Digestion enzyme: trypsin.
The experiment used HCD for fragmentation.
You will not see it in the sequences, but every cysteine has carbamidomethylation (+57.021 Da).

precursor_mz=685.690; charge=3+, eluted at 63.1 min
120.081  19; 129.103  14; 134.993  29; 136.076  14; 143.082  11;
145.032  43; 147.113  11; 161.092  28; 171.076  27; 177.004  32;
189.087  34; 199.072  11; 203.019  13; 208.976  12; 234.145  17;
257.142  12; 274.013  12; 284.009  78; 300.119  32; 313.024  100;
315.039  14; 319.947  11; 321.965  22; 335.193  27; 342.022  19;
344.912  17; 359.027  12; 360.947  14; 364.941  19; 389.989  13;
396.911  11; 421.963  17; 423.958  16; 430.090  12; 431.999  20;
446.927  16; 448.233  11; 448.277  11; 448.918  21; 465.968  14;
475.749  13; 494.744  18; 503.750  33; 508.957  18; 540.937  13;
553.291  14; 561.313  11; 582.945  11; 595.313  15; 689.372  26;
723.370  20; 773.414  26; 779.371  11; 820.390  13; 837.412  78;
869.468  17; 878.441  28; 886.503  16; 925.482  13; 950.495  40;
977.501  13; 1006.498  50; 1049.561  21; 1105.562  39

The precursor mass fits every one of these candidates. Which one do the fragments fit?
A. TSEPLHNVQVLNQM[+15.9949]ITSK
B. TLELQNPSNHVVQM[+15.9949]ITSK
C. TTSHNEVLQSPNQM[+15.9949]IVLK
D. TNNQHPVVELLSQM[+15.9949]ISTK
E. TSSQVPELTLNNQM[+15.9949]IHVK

TSEPLHNVQVLNQM[+15.9949]ITSK, listed as A.

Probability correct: 99%
Ion assignments: 837.412 y7, 1006.498 b9, 950.495 y8, 1105.562 b10, 189.087 b2, 503.750 b9^2, 300.119 b3-H2O, 161.092 a2, 878.441 b8, 171.076 b2-H2O, 335.193 y3, 773.414 y7-CH4SO, 689.372 internal-PLHNVQ, 1049.561 y9, 723.370 y6, 494.744 b9-H2O^2, 234.145 y2, 869.468 y15^2, 886.503 y8-CH4SO, 595.313 y5, 553.291 b10^2, 129.103 y1-H2O, 977.501 y17^2, 475.749 y8^2, 925.482 y16-NH3^2, 820.390 y7-NH3, 561.313 internal-PLHNV, 779.371 b7, 448.277 y4, 147.113 y1